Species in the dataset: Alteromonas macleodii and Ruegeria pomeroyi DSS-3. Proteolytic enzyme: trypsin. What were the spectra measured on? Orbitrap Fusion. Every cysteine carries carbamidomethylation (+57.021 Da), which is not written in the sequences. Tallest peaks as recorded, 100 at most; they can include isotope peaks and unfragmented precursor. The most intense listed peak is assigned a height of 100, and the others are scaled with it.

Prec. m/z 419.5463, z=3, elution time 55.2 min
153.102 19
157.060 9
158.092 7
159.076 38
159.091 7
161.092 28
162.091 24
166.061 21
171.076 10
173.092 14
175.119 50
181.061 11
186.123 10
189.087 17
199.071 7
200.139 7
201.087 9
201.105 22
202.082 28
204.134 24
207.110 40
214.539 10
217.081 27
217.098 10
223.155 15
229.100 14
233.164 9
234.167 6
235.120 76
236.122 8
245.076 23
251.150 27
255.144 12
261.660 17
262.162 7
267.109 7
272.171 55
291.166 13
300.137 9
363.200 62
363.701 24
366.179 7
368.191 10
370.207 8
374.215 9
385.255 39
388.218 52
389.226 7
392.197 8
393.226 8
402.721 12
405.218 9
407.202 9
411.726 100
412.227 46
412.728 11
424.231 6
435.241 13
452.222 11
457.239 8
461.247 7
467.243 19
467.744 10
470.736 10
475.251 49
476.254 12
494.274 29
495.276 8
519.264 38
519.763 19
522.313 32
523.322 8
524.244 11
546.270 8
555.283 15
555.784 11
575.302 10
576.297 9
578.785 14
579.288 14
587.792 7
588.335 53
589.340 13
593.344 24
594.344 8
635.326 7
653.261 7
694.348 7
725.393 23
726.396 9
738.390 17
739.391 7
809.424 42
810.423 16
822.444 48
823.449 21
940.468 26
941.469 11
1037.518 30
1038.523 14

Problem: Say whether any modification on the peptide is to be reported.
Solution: No modification to report.

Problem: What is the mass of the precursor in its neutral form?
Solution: Multiplying (m/z − 1.00728) by 3 gives a neutral mass of 1255.617 Da.

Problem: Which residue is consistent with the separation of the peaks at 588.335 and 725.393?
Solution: The residue mass of histidine (H) is 137.059, which matches the gap of 137.058.

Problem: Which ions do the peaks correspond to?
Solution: 204.134 (y2), 291.166 (y3), 388.218 (y4), 475.251 (y5), 588.335 (y6), 725.393 (y7), 363.200 (y7(2+)), 822.444 (y8), 411.726 (y8(2+)), 555.283 (y11(2+)), 186.123 (y2-18), 370.207 (y4-18), 457.239 (y5-18), 402.721 (y8-18(2+)), 467.243 (y9-18(2+)), 217.098 (b2-18), 207.110 (a2), 363.701 (y7(2+) iso1), 389.226 (y4 iso1), 412.227 (y8(2+) iso1), 412.728 (y8(2+) iso2), 467.744 (y9-18(2+) iso1), 476.254 (y5 iso1), 555.784 (y11(2+) iso1), 589.340 (y6 iso1), 726.396 (y7 iso1), 823.449 (y8 iso1)

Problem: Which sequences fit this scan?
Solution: {"FSAEPHLSPSGK": 0.99}
Likely co-fragmented peptide: STSNIHPMASEHLPR [z=4] - 175.119 (y1), 189.087 (b2), 272.171 (y2), 385.255 (y3), 522.313 (y4), 738.390 (y6), 809.424 (y7), 940.468 (y8), 1037.518 (y9)